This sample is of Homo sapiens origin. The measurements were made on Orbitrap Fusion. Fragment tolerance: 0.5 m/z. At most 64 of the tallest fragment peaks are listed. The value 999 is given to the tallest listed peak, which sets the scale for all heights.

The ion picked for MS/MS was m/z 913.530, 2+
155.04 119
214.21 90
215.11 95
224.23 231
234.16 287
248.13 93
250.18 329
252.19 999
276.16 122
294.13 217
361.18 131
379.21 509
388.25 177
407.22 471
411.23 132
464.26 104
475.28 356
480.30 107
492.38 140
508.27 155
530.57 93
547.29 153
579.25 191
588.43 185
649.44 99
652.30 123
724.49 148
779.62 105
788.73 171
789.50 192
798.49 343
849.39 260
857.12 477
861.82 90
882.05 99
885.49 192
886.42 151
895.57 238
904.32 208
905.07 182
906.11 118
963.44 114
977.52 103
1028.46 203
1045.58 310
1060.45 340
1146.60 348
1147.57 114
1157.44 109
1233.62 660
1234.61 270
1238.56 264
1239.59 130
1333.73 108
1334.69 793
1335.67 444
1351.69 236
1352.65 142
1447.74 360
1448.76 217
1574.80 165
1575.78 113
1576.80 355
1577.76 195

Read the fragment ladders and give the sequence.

With a charge of 2+, the precursor at m/z 913.530 amounts to 1825.045 Da as a neutral molecule.

We read the y series from the C-terminus, starting from water plus a proton (19.018):
y? 155.04: +136.02 = a stretch that the mass alone does not identify
y? 252.19: +97.15 = P
y? 388.25: +136.06 = a stretch that the mass alone does not identify
y? 475.28: +87.03 = S
y? 588.43: +113.15 = L/I
y? 798.49: +210.06 = a gap that fits L/I + P (order open)
y? 885.49: +87.00 = S
y? 1045.58: +160.09 = C(+57.02)
y? 1146.60: +101.02 = T
y? 1233.62: +87.02 = S
y? 1334.69: +101.07 = T
y? 1447.74: +113.05 = L/I
y? 1576.80: +129.06 = E
The gap from the last y ion to the whole peptide (MH+) is 249.25, which corresponds to a stretch that the mass alone does not identify

Start at 1.007 (a proton) and follow the b series from the N-terminus:
b? 250.18: +249.17 = a stretch that the mass alone does not identify
b? 379.21: +129.03 = E
b? 492.38: +113.17 = L/I
b? 1028.46: +536.08 = a stretch that the mass alone does not identify
b? 1238.56: +210.10 = a gap that fits L/I + P (order open)
b? 1351.69: +113.13 = L/I
b? 1574.80: +223.11 = a stretch that the mass alone does not identify
MH+ - H2O - last b ion: 233.24 = a stretch that the mass alone does not identify

Putting the steps together: [249.17 Da]ELTSTC(cam)S[210.10 Da]LS[136.06 Da]P[136.02 Da]. This is not a full sequence. L stands for leucine or isoleucine, which have the same mass.

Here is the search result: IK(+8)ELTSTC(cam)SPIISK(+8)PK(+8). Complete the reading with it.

The gap of 249.17 is IK(+8), calculated 249.193.
The gap of 210.10 is PI, calculated 210.137.
The gap of 136.06 is K(+8), calculated 136.109.
The gap of 136.02 is K(+8), calculated 136.109.
Peptide mass: 1825.045 Da (calculated).

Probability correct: 99%
Marked peaks:
155.04  y1
234.16  y2-H2O
250.18  b2
252.19  y2
361.18  b3-H2O
379.21  b3
388.25  y3
464.26  a4
475.28  y4
492.38  b4
588.43  y5
652.30  a6
724.49  y13++
798.49  y7
857.12  y15++
885.49  y8
904.32  parent-H2O++
1028.46  b9
1045.58  y9
1146.60  y10
1147.57  y10 isotope
1233.62  y11
1234.61  y11 isotope
1238.56  b11
1239.59  b11 isotope
1333.73  b12-H2O
1334.69  y12
1335.67  y12 isotope
1351.69  b12
1352.65  b12 isotope
1447.74  y13
1448.76  y13 isotope
1574.80  b14
1575.78  b14 isotope
1576.80  y14
1577.76  y14 isotope